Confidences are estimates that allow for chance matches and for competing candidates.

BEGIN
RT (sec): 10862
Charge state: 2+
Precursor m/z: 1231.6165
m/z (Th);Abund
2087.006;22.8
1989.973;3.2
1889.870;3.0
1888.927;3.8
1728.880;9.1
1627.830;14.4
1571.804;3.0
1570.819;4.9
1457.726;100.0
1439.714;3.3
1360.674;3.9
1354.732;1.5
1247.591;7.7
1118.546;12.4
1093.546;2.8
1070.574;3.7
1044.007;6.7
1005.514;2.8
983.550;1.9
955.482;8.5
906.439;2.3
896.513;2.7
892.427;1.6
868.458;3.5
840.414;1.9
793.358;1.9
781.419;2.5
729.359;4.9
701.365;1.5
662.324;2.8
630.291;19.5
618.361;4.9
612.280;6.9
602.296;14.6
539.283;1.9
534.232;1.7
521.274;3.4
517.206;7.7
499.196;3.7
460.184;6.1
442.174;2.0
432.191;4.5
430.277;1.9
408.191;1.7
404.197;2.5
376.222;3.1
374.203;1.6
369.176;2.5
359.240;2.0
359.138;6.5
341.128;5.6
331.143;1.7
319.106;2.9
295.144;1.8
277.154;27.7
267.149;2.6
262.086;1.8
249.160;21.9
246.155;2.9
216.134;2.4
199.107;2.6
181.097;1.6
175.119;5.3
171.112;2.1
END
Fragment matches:
1457.726: y13
277.154: b2
2087.006: y19
249.160: a2
630.291: internal PTC(cam)TGL
1627.830: y15
1118.546: y10
1728.880: y16
955.482: y9
517.206: internal PTC(cam)TG
1247.591: y11
1044.007: y19^2
359.138: internal PTC(cam)
460.184: internal PTC(cam)T
341.128: internal PTC(cam)-H2O
175.119: y1
729.359: y13^2
1570.819: y14
618.361: y6
432.191: internal C(cam)TGL
1360.674: y12
1888.927: y17
868.458: y8
1439.714: y13-H2O
1989.973: y18
376.222: b3
246.155: y2
319.106: internal C(cam)TG
1005.514: b9
1093.546: y20^2
199.107: internal PT
781.419: y7
171.112: internal GL
359.240: y3
430.277: y4
262.086: internal TC(cam)
892.427: b8
181.097: internal PT-H2O
Best match: YIVPTC(cam)TGLPLEYSSYSTALAR
Estimated confidence: 99%
Alternatives: none found
Modifications: carbamidomethylation on C6
Chemical formula: C111H172N26O35S
Calculated mass: 2461.2199 Da
Backbone bonds with an ion: 19 of 21
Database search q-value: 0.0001
Taxon: Taeniopygia guttata

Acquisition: The analysed material came from Taeniopygia guttata. Proteolytic enzyme: trypsin. Fragmentation by HCD; spectra measured on Q Exactive.